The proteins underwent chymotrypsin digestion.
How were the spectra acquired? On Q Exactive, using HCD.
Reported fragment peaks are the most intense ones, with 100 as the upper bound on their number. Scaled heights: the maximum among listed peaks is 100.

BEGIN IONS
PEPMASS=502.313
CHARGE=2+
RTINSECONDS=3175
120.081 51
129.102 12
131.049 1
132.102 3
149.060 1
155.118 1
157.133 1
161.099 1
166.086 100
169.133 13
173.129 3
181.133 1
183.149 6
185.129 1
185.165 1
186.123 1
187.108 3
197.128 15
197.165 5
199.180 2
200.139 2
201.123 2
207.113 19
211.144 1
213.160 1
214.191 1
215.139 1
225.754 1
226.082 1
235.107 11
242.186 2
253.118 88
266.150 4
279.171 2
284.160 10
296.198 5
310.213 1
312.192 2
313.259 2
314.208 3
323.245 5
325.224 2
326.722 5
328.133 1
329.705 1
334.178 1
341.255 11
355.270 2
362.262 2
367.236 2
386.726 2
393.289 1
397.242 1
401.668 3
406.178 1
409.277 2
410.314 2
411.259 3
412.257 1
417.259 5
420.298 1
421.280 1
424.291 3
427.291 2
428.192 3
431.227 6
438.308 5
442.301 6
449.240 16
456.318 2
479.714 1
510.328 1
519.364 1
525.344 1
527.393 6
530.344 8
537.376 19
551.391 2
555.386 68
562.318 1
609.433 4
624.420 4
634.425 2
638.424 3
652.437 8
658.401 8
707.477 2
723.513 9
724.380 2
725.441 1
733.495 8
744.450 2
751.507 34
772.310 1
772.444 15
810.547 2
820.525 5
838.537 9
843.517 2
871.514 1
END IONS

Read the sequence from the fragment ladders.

The precursor at m/z 502.313, charge 2+, has a neutral mass of 1002.611 Da.

y-ion series, C-terminus onward, starting at 19.018 (water plus a proton):
y1 166.086: +147.068 = F
y2 253.118: +87.032 = S
y4 449.240: +196.122 = a mass that would fit P + V
y5 562.318: +113.078 = L/I
Beyond the last y ion, up to the whole peptide (MH+): 441.30 = an unresolved gap

From a start of one proton (1.007), the b ions read from the N-terminal end:
b2 242.186: +241.179 = a mass that would fit K + L/I
b3 341.255: +99.069 = V
b4 442.301: +101.046 = T
b5 555.386: +113.085 = L/I
b6 652.437: +97.051 = P
b7 751.507: +99.070 = V
b8 838.537: +87.030 = S
The gap from the last b ion to the whole peptide (MH+, less water) is 147.07, which corresponds to F

What the steps support is (241.179 Da)VTLPVSF; they leave the rest open. Each L may be isoleucine.

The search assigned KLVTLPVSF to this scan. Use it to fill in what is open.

The gap of 241.179 is KL, calculated 241.179.
Whole peptide: calculated 1002.611 Da, measured 1002.611.

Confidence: almost certain, 99%
What each peak is: immonium F (120.081), y1 (166.086), internal-PV-CO (169.133), internal-VT-CO (173.129), internal-LP-CO (183.149), internal-LV-CO (185.165), internal-VS (187.108), internal-PV (197.128), internal-VT (201.123), internal-LP (211.144), internal-LV (213.160), a2 (214.191), internal-TL (215.139), y2-H2O (235.107), b2 (242.186), y2 (253.118), internal-PVS-H2O (266.150), internal-PVS (284.160), internal-LVT-H2O (296.198), internal-LPV (310.213), internal-TLP (312.192), a3 (313.259), internal-LVT (314.208), b3-H2O (323.245), b6++ (326.722), y3-H2O (334.178), b3 (341.255), internal-LPVS (397.242), b8-NH3++ (411.259), b4-H2O (424.291), internal-LVTL (427.291), y4-H2O (431.227), b4 (442.301), y4 (449.240), a5 (527.393), b5-H2O (537.376), b5 (555.386), y5 (562.318), b6-H2O (634.425), b6 (652.437), a7 (723.513), b7-H2O (733.495), b7 (751.507), a8 (810.547), b8-H2O (820.525), b8 (838.537)